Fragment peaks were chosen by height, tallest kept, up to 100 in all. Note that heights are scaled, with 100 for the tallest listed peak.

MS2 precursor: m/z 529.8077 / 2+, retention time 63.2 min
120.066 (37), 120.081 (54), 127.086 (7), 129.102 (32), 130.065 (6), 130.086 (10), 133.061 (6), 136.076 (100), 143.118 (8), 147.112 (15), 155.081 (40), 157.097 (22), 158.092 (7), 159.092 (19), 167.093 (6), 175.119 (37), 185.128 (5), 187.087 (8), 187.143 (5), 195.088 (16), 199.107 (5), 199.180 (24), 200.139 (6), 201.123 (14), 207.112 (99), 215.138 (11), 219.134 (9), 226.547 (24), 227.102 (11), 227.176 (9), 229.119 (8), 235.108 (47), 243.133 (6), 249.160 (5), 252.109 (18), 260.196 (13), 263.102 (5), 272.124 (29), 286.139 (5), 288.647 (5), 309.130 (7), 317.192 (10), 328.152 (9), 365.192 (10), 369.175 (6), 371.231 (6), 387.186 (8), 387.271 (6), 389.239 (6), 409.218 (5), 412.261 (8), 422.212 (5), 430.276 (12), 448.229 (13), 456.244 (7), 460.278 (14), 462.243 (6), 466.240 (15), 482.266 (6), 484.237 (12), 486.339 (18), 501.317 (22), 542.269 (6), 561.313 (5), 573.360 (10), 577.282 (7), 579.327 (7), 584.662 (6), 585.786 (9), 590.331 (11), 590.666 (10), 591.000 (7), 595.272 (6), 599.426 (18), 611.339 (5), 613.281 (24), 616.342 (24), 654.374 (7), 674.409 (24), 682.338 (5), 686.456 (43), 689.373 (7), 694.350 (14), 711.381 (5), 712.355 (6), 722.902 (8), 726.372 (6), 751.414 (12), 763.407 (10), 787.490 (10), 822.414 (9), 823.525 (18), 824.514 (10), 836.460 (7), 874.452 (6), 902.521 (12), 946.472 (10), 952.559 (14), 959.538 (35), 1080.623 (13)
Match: VGDLTLAELK (prob. 99%)
Mods: none
Chemical formula: C47H83N11O16
Precursor mass error: -1.0 ppm
Bond coverage: 9 of 9
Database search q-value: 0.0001
From protein: Glycerophosphoryl diester phosphodiesterase (Ferpe_0894, H9UBW3)
Protein positions: 62-71
Assignments: 129.10 a2, 130.09 y1-NH3, 147.11 y1, 157.10 b2, 260.20 y2, 272.12 b3, 371.23 y3-H2O, 389.24 y3, 460.28 y4, 573.36 y5, 674.41 y6, 787.49 y7, 902.52 y8, 959.54 y9
Further peaks fit a co-eluting peptide: HNLTIDQFDAIAAR/3 at m/z 528.94, with 175.12 y1, 252.11 b2, 317.19 y3, 365.19 b3, 430.28 y4, 466.24 b4, 501.32 y5, 579.33 b5, 616.34 y6, 694.35 b6, 763.41 y7, 822.41 b7

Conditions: Sample from Fervidobacterium pennivorans DSM 9078. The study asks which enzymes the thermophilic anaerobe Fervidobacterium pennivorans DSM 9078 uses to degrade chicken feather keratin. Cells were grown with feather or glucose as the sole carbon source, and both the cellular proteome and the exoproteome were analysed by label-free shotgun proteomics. Sample conditions: strain: DSM 9078; genome: CP003260. Proteins were cut into peptides with trypsin. The measurements were made on Orbitrap Exploris 480.